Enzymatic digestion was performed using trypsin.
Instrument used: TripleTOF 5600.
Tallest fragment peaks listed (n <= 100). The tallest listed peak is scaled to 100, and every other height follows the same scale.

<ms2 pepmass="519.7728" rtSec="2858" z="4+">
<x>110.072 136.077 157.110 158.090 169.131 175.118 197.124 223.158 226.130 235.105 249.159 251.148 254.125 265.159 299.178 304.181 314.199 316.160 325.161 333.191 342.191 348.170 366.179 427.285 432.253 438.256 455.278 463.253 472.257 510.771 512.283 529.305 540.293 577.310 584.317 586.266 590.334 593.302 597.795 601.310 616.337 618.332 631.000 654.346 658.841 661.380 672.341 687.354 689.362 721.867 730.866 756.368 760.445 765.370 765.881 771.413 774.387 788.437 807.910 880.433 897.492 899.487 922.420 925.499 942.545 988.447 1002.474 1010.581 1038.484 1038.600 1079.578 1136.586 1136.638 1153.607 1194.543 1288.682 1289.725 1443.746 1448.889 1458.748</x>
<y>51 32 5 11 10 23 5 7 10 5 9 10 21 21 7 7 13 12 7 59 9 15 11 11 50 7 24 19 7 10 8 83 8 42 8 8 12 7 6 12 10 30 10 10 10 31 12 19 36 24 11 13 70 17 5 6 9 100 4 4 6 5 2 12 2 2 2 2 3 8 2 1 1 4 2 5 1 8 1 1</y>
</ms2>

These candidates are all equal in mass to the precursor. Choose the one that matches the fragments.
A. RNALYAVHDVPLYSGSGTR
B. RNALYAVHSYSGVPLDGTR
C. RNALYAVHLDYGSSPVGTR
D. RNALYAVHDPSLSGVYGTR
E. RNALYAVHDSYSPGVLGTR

C, sequence RNALYAVHLDYGSSPVGTR. How many b and y ions match? 11 for A, 11 for B, 23 for C, 11 for D and 11 for E.

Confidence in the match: confident
Fragment assignments:
110.072  immonium H
136.077  b2 2+
158.090  y1-NH3
175.118  y1
235.105  internal-YA
251.148  internal-HL
254.125  b2-NH3
265.159  y5 2+
314.199  a3
316.160  y3-NH3
325.161  b3-NH3
333.191  y3
342.191  b3
366.179  internal-HLD
432.253  y4
455.278  b4
463.253  b8 2+
512.283  y5-NH3
529.305  y5
577.310  b10 2+
601.310  b5-NH3
616.337  y6
618.332  b5
658.841  b11 2+
661.380  a6
672.341  b6-NH3
687.354  b12 2+
689.362  b6
721.867  b13-H2O 2+
730.866  b13 2+
760.445  a7
765.370  b14-H2O 2+
765.881  b14-NH3 2+
771.413  b7-NH3
774.387  b14 2+
788.437  b7
925.499  b8
1038.484  y10
1038.600  b9
1136.586  b10-NH3
1153.607  b10
1458.748  y14